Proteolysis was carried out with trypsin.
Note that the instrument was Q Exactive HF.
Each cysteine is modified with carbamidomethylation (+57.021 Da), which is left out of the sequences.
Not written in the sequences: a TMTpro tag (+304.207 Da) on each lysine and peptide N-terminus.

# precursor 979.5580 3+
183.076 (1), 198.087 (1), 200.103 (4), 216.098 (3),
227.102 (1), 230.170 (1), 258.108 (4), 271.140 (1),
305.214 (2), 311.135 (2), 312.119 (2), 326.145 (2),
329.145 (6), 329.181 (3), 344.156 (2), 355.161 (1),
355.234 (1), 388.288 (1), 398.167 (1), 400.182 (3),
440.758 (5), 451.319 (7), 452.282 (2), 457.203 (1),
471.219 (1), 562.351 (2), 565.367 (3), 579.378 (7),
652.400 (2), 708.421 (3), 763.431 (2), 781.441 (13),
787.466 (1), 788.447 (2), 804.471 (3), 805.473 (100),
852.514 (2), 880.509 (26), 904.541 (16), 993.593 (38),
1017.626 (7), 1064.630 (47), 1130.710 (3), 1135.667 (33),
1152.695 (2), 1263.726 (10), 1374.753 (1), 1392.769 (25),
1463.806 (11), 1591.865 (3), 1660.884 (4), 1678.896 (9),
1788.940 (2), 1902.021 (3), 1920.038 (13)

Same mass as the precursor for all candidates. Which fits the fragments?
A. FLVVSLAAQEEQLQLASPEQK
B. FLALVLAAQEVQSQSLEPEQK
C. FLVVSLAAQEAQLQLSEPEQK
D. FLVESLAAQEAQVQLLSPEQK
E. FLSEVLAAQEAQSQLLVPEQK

E
Matches among the b and y ions: 6 for A, 6 for B, 6 for C, 14 for D and 21 for E.

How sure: 99%
Annotation: 805.473 -> y4, 1064.630 -> b7, 993.593 -> b6, 1135.667 -> b8, 880.509 -> b5, 1392.769 -> b10, 904.541 -> y5, 781.441 -> b4, 1920.038 -> b15, 1463.806 -> b11, 1263.726 -> b9, 1678.896 -> b13, 579.378 -> y2, 1017.626 -> y6, 451.319 -> y1, 329.145 -> internal AQE, 200.103 -> internal AQ, 258.108 -> internal QE, 1660.884 -> b13-18, 708.421 -> y3, 565.367 -> b2, 216.098 -> internal QS, 1902.021 -> b15-18, 400.182 -> internal AAQE, 1130.710 -> y7, 329.181 -> internal SQL, 1591.865 -> b12, 452.282 -> b1, 652.400 -> b3, 562.351 -> y2-17, 763.431 -> b4-18, 788.447 -> y4-17, 311.135 -> internal AQE-18, 852.514 -> a5, 344.156 -> internal QSQ, 326.145 -> internal QSQ-18, 1788.940 -> b14-18, 305.214 -> intact tag, 1374.753 -> b10-18, 457.203 -> internal QEAQ, 227.102 -> internal PE, 271.140 -> internal AAQ, 355.161 -> internal PEQ, 355.234 -> internal QLL, 198.087 -> internal QS-18, 787.466 -> y4-18